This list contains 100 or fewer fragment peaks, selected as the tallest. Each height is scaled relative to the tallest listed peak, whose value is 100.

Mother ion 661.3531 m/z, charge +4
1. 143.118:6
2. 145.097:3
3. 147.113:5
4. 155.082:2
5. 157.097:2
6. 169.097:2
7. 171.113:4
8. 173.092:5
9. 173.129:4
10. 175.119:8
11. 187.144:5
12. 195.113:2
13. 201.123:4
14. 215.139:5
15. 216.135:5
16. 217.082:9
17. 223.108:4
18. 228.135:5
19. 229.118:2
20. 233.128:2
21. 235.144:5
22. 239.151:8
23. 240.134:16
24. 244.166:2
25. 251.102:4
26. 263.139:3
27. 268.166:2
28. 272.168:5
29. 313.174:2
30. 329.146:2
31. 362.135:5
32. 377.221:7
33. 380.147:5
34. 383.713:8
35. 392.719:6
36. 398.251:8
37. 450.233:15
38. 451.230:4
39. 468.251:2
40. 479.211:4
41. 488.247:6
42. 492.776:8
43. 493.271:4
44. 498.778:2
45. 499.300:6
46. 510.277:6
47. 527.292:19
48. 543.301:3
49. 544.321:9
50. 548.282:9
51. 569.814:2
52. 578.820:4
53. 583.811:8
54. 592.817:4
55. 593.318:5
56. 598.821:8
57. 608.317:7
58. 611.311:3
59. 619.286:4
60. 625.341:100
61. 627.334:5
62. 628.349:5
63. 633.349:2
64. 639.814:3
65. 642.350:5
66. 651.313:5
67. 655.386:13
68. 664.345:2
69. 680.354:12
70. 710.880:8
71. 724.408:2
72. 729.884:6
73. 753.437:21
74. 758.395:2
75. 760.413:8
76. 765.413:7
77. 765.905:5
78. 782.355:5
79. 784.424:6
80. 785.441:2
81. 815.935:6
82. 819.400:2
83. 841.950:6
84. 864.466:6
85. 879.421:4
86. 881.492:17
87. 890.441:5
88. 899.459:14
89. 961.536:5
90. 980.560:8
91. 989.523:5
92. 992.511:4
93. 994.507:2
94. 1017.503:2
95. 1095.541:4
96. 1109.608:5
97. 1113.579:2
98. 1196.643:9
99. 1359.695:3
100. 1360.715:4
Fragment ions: 143.118 is int. AV-CO; 145.097 is int. TA-CO; 155.082 is int. PG; 171.113 is int. AV; 173.092 is int. TA; 187.144 is int. LT-CO; 201.123 is int. DL-CO; 215.139 is int. LT; 217.082 is int. SE; 223.108 is int. YS-CO; 228.135 is int. VQ; 229.118 is int. DL; 235.144 is int. VY-CO; 251.102 is int. YS; 263.139 is int. VY; 272.168 is y2; 313.174 is y6^2+; 362.135 is int. YSE-H2O; 377.221 is y7^2+; 380.147 is int. YSE; 383.713 is b6-H2O^2+; 392.719 is b6^2+; 398.251 is b3; 450.233 is b7^2+; 479.211 is int. VYSE; 499.300 is a4; 510.277 is int. PGQAR; 527.292 is b4; 583.811 is b10-H2O^2+; 592.817 is b10^2+; 593.318 is b10^2+ isotope; 598.821 is y11^2+; 608.317 is y6-NH3; 625.341 is y6; 633.349 is b11-H2O^2+; 642.350 is b11^2+; 655.386 is b5; 680.354 is y12^2+; 729.884 is y13^2+; 753.437 is y7; 758.395 is b13-H2O^2+; 765.413 is y14^2+; 784.424 is b6; 815.935 is y15^2+; 864.466 is y8-NH3; 881.492 is y8; 899.459 is b7; 980.560 is y9; 994.507 is y18^2+; 1109.608 is y10; 1113.579 is b9; 1196.643 is y11; 1359.695 is y12
First choice: RLQEKEDLTAVYSEVQKPGQARP [very high, 99%]
Monoisotopic mass: 2641.3824 Da
Matched intensity: 67%
Cleavages seen: 16 of 22
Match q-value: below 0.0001
Measured neutral mass: 2641.383 Da

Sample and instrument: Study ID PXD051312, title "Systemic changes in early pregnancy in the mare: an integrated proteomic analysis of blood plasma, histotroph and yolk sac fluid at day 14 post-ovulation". In terms of species, the sample is from Equus caballus. Proteolysis: trypsin. How were the ions fragmented? By HCD.